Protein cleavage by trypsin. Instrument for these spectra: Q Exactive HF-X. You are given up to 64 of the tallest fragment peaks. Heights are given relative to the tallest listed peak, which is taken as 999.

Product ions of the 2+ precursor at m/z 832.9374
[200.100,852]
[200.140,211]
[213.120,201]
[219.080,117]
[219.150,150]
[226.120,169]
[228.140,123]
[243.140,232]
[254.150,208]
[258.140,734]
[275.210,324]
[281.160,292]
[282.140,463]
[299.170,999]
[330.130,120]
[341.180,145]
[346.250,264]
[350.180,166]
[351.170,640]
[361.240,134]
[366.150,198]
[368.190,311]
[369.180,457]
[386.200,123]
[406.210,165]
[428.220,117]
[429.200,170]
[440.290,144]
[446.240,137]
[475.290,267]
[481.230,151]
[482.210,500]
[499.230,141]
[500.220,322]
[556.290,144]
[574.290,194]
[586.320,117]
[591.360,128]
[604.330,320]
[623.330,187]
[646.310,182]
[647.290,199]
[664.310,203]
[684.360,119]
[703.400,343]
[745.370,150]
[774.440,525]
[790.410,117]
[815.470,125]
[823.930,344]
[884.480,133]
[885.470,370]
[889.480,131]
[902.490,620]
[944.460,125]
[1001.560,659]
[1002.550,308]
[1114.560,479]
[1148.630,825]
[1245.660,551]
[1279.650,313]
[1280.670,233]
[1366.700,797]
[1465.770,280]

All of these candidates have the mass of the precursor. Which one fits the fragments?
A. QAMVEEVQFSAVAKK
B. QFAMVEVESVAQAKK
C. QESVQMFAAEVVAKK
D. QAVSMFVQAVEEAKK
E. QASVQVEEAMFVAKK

D, that is, QAVSMFVQAVEEAKK.

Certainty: 99%
Fragment annotation: b2 (200.10); int AK (200.14); int SM (219.08); y2 (275.21); b3-H2O (281.16); b3-NH3 (282.14); b3 (299.17); int EEA (330.13); y3 (346.25); int SMF (366.15); b4-H2O (368.19); b4-NH3 (369.18); b4 (386.20); int AVEE (429.20); int FVQA (446.24); y4 (475.29); b5-H2O (499.23); b5-NH3 (500.22); y5-H2O (586.32); y5 (604.33); b6-H2O (646.31); b6-NH3 (647.29); b6 (664.31); y6 (703.40); b7-H2O (745.37); y7 (774.44); p-H2O 2+ (823.93); y8-H2O (884.48); y8-NH3 (885.47); y8 (902.49); b9-H2O (944.46); y9 (1001.56); y10 (1148.63); y11 (1279.65); y12 (1366.70); y13 (1465.77)